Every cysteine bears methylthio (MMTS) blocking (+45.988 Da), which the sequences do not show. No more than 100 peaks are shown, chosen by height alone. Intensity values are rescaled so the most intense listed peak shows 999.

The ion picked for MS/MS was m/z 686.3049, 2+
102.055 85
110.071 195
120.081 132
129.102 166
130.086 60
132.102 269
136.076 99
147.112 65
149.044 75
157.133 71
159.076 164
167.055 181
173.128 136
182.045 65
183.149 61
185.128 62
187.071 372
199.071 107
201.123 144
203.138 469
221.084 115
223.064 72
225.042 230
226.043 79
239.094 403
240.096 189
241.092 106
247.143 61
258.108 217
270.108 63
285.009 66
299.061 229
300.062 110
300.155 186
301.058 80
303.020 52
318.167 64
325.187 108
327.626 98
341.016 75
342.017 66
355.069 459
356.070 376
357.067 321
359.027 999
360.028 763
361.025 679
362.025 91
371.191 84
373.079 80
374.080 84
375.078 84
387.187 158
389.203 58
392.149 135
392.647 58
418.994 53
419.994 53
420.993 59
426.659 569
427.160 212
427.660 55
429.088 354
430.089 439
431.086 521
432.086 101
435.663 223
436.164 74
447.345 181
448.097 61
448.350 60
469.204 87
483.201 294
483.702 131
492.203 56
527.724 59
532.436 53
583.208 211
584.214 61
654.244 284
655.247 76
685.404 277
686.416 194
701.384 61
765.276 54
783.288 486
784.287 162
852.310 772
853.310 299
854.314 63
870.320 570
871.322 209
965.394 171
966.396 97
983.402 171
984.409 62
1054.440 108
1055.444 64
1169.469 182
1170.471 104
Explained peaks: 132.102 -> y1 +L, 203.138 -> y2 +A, 318.167 -> y3 +D, 389.203 -> y4 +A, 583.208 -> b5, 654.244 -> b6 +A, 327.626 -> b6++, 783.288 -> b7 +E, 392.149 -> b7++, 870.320 -> b8 +S, 435.663 -> b8++, 983.402 -> b9 +I, 492.203 -> b9++, 1054.440 -> b10 +A, 527.724 -> b10++, 1169.469 -> b11 +D, 185.128 -> y2-H2O, 300.155 -> y3-H2O, 371.191 -> y4-H2O, 765.276 -> b7-H2O, 852.310 -> b8-H2O, 426.659 -> b8-H2O++, 965.394 -> b9-H2O, 483.201 -> b9-H2O++, 258.108 -> ADA internal, 387.187 -> SIAD internal, 102.055 -> immonium E, 110.071 -> immonium H, 392.647 -> b7++ 13C, 427.160 -> b8-H2O++ 13C, 427.660 -> b8-H2O++ 13C2, 436.164 -> b8++ 13C, 483.702 -> b9-H2O++ 13C, 584.214 -> b5 13C, 655.247 -> b6 13C, 784.287 -> b7 13C, 853.310 -> b8-H2O 13C, 854.314 -> b8-H2O 13C2, 871.322 -> b8 13C, 966.396 -> b9-H2O 13C, 984.409 -> b9 13C, 1055.444 -> b10 13C, 1170.471 -> b11 13C
Putative peptide: HSDNEAESIADAL
Probability: 99%
Runners-up: none
Elemental formula: C55H86N16O25
Mass error: +0.2 ppm
Intensity explained: 43%
Bonds covered: 8 of 12
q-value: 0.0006
Species: Homo sapiens
Measured neutral mass: 1370.595 Da
Termini: one end was not made by the enzyme
Order taken from the database: H1-E5

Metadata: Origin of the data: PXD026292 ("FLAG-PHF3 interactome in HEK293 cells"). The sample material stems from Homo sapiens. Experimental condition: strain: HEK293T; material: cells (anti-FLAG immunoprecipitate); time: 48 h after transfection. The sample was digested using trypsin. The instrument in this experiment was Q Exactive; ions were fragmented by HCD.